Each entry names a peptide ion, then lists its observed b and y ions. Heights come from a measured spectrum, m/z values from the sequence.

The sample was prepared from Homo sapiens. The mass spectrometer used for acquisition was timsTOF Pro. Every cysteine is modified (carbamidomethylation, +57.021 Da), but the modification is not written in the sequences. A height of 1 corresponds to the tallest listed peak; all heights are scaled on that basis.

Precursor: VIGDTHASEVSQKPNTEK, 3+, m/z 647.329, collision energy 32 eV
491.246 0.57 y4, 588.299 0.70 y5, 623.315 0.27 b6, 694.352 0.29 b7,
716.394 0.32 y6, 727.865 1.00 y13^2, 778.389 0.62 y14^2, 781.384 0.15 b8,
835.903 0.60 y15^2, 844.452 0.24 y7, 864.413 0.46 y16^2, 897.437 0.15 b17^2,
910.427 0.28 b9, 920.955 0.32 y17^2, 931.484 0.51 y8, 1009.495 0.32 b10,
1030.553 0.60 y9, 1159.595 0.34 y10, 1224.585 0.38 b12, 1246.627 0.18 y11

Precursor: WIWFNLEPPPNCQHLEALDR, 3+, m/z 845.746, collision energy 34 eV
300.171 0.49 b2, 474.267 0.16 y4, 486.250 0.27 b3, 603.310 0.19 y5,
633.318 0.24 b4, 676.822 0.29 y11^2, 716.394 0.20 y6, 725.349 0.22 y12^2,
747.361 0.26 b5, 773.875 1.00 y13^2, 838.396 0.39 y14^2, 853.453 0.49 y7,
860.445 0.31 b6, 894.939 0.11 y15^2, 951.960 0.55 y16^2, 981.511 0.42 y8,
989.488 0.35 b7, 1025.494 0.31 y17^2, 1086.541 0.24 b8, 1118.534 0.14 y18^2,
1181.060 0.15 b19^2, 1255.585 0.17 y10, 1352.638 0.19 y11, 1449.690 0.20 y12

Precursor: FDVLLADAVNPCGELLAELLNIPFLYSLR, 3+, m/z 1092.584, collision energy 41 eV
362.171 0.91 b3, 448.255 1.00 y7^2, 475.255 0.74 b4, 588.339 0.31 b5,
659.376 0.81 b6, 774.403 0.83 b7, 798.451 0.64 y6, 831.485 0.77 y14^2,
845.440 0.70 b8, 895.504 0.87 y7, 944.509 0.45 b9, 1008.588 0.83 y8,
1058.552 0.79 b10, 1122.631 0.33 y9, 1216.156 0.46 y21^2

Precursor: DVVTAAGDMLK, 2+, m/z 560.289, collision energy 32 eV
215.103 0.27 b2, 260.197 0.12 y2, 314.171 0.15 b3, 391.237 0.58 y3,
415.219 0.16 b4, 486.256 0.17 b5, 506.264 0.11 y4, 557.293 0.14 b6,
563.286 0.49 y5, 634.323 0.28 y6, 705.360 1.00 y7, 729.341 0.11 b8,
806.408 0.84 y8, 905.476 0.72 y9

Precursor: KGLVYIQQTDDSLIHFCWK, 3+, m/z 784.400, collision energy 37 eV
299.208 0.21 b3, 389.179 0.80 y5^2, 398.276 0.46 b4, 493.223 0.38 y3,
561.340 0.42 b5, 603.292 0.49 y9^2, 640.291 1.00 y4, 674.424 0.49 b6,
674.841 0.66 b12^2, 711.330 0.48 y11^2, 731.383 0.63 b13^2, 777.350 0.40 y5,
802.482 0.97 b7, 839.388 0.52 y13^2, 856.454 0.24 b15^2, 890.434 0.47 y6,
930.541 0.83 b8, 977.462 0.59 y15^2, 1010.004 0.56 b17^2, 1090.550 0.39 y8,
1146.615 0.30 b10, 1205.577 0.59 y9, 1261.642 0.50 b11, 1320.604 0.35 y10,
1348.674 0.48 b12

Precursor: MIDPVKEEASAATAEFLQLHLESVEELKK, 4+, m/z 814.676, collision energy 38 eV
275.208 1.00 y2, 360.159 0.38 b3, 388.292 0.33 y3, 517.334 0.28 y4,
556.280 0.19 b5, 606.335 0.23 y10^2, 621.805 0.20 b12^2, 646.377 0.60 y5,
662.877 0.56 y11^2, 726.906 0.31 y12^2, 783.448 0.67 y13^2, 813.417 0.26 b7,
832.477 0.23 y7, 856.983 0.59 y14^2, 921.504 0.57 y15^2, 942.460 0.22 b8,
957.023 0.49 y16^2, 961.520 0.55 y8, 1007.546 0.18 y17^2, 1013.497 0.29 b9,
1043.065 0.30 y18^2, 1074.604 0.28 y9, 1100.529 0.24 b10, 1122.099 0.73 y20^2,
1171.566 0.10 b11, 1242.604 0.24 b12

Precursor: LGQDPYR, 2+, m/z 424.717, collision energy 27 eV
338.182 0.62 y2, 435.235 0.40 y3, 550.262 0.57 y4, 678.321 0.87 y5,
735.342 1.00 y6

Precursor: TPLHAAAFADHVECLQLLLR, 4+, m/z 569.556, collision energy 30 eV
225.129 0.57 b4^2, 401.287 0.39 y3, 405.219 0.52 b8^2, 449.251 0.44 b4,
514.371 0.30 y4, 520.288 0.51 b5, 566.780 0.47 b11^2, 591.325 0.63 b6,
642.430 0.68 y5, 662.362 0.13 b7, 680.836 0.48 b13^2, 733.893 0.39 y12^2,
755.514 1.00 y6, 760.851 0.57 b14^2, 807.427 0.61 y13^2, 809.430 0.33 b8,
878.464 0.68 y15^2, 880.468 0.31 b9, 915.544 0.28 y7, 994.507 0.11 b18^2,
995.495 0.62 b10, 1044.587 0.26 y8, 1143.655 0.32 y9

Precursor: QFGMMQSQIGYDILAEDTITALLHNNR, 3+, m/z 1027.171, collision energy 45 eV
276.134 0.66 b2, 289.162 0.79 y2, 464.196 0.26 b4, 540.264 0.65 y4,
576.828 0.72 y10^2, 595.237 0.60 b5, 653.348 0.61 y5, 723.295 0.70 b6,
766.432 0.41 y6, 810.327 0.47 b7, 837.469 0.29 y7, 847.465 0.65 y15^2,
904.979 0.97 y16^2, 938.386 0.37 b8, 938.517 0.37 y8, 1015.021 1.00 y18^2,
1051.470 0.60 b9, 1051.601 0.31 y9, 1071.563 0.83 y19^2, 1135.592 0.46 y20^2,
1152.648 0.56 y10, 1179.108 0.57 y21^2, 1243.138 0.15 y22^2, 1267.675 0.21 y11,
1308.658 0.40 y23^2, 1339.154 0.54 b24^2, 1374.178 0.57 y24^2, 1386.582 0.61 b12,
1396.718 0.47 y12, 1402.689 0.54 y25^2

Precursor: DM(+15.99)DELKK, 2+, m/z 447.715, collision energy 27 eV
275.208 0.50 y2, 388.292 1.00 y3, 507.139 0.18 b4, 517.334 0.50 y4,
632.361 0.94 y5, 779.397 0.40 y6

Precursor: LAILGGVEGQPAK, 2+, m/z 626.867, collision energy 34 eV
298.213 0.98 b3, 315.203 0.55 y3, 500.283 1.00 y5, 629.325 0.29 y6,
785.415 0.60 y8, 842.437 0.57 y9, 955.521 0.47 y10, 1068.605 0.40 y11,
1139.642 0.38 y12

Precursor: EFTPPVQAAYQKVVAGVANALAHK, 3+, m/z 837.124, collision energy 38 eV
355.209 0.59 y3, 525.806 0.76 y11^2, 539.330 0.25 y5, 671.340 0.73 b6,
724.410 0.33 y7, 820.468 0.52 y16^2, 880.500 0.15 y9, 893.480 1.00 b17^2,
920.015 0.65 y18^2, 951.537 0.09 y10, 1018.076 0.56 y20^2, 1050.605 0.32 y11,
1066.602 0.60 y21^2, 1104.536 0.39 b10

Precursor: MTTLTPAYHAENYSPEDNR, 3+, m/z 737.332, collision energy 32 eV
334.143 0.46 b3, 447.227 0.50 b4, 548.275 0.63 b5, 630.284 0.46 y5,
666.284 1.00 y11^2, 717.316 0.65 y6, 747.816 0.44 y12^2, 831.861 0.76 y14^2,
880.380 0.20 y7, 882.385 0.56 y15^2, 938.927 0.49 y16^2, 989.451 0.69 y17^2,
994.422 0.84 y8, 1039.974 0.33 y18^2, 1123.465 0.28 y9, 1194.502 0.39 y10,
1331.561 0.40 y11

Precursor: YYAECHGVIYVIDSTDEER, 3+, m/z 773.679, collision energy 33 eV
398.171 0.68 b3, 441.166 0.66 b7^2, 547.242 0.79 b9^2, 628.774 0.42 b10^2,
649.279 0.85 y5, 678.308 0.57 b11^2, 734.850 0.78 b12^2, 736.311 0.37 y6,
851.338 0.75 y7, 961.433 0.37 y16^2, 964.422 0.38 y8, 980.393 0.65 b8,
996.952 1.00 y17^2, 1063.490 0.13 y9, 1093.477 0.18 b9, 1355.609 0.54 b11